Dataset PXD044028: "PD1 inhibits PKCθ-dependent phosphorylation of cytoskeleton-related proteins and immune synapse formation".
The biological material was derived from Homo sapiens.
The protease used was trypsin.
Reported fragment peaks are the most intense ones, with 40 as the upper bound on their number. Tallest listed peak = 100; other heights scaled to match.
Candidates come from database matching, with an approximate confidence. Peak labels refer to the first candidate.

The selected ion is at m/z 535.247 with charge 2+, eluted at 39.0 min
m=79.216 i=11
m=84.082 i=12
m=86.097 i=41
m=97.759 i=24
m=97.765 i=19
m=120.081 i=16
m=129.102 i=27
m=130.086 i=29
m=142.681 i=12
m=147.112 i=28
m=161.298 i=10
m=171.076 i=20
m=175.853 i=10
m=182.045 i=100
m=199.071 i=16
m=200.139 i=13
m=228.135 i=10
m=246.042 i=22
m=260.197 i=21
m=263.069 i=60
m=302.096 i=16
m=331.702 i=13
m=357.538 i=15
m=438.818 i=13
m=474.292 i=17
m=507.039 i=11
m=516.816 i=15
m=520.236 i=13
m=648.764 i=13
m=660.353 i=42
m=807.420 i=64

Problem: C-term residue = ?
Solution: K, that is, lysine.

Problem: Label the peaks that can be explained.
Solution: 84.082 (Imm-K-17) | 86.097 (Imm-L/I) | 120.081 (Imm-F) | 129.102 (y1-18) | 130.086 (y1-17) | 147.112 (y1) | 199.071 (b2-64) | 260.197 (y2) | 263.069 (b2) | 302.096 (internal-GED) | 474.292 (y4) | 660.353 (y6) | 807.420 (y7)

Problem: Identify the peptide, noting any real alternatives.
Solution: {"DM(+15.99)FGEDVLK": 0.99}

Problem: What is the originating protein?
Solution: GTPase IMAP family member 1 (GIMAP1, Q8WWP7), residues 137 to 145.

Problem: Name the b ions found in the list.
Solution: b2.

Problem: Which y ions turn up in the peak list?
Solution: y1, y2, y4, y6 and y7.

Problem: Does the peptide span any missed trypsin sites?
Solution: No site was missed.